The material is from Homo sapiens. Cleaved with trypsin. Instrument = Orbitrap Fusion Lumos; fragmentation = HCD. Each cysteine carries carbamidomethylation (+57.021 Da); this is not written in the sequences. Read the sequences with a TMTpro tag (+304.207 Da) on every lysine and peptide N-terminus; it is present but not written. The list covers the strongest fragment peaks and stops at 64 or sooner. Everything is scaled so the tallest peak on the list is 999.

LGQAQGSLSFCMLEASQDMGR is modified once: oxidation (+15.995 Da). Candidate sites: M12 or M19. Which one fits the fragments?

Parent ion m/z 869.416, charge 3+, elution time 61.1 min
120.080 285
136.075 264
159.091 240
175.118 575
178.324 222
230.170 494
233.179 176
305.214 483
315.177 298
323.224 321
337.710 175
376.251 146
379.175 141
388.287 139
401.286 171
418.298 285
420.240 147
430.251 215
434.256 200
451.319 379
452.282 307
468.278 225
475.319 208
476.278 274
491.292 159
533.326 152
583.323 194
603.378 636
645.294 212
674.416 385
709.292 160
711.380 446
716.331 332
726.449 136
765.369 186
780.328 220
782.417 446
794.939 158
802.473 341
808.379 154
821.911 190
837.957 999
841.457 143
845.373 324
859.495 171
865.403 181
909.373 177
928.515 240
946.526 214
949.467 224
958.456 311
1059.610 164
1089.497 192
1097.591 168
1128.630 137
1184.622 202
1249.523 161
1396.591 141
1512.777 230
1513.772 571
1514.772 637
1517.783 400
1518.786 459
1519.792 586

M19 carries the modification: LGQAQGSLSFCMLEASQDM[+15.9949]GR. Take y6 at 709.292, y7 at 780.328 and y8 at 909.373: this evidence fits M19 and not M12.

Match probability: 99%
Fragment ions:
175.118 → y1
379.175 → y3
709.292 → y6
780.328 → y7
909.373 → y8
418.298 → b1
475.319 → b2
603.378 → b3
674.416 → b4
802.473 → b5
859.495 → b6
946.526 → b7
1059.610 → b8
315.177 → y3-CH4SO
645.294 → y6-CH4SO
716.331 → y7-CH4SO
845.373 → y8-CH4SO
958.456 → y9-CH4SO
1089.497 → y10-CH4SO
1249.523 → y11-CH4SO
1396.591 → y12-CH4SO
928.515 → b7-H2O
1128.630 → b9-H2O
120.080 → immonium F
305.214 → intact tag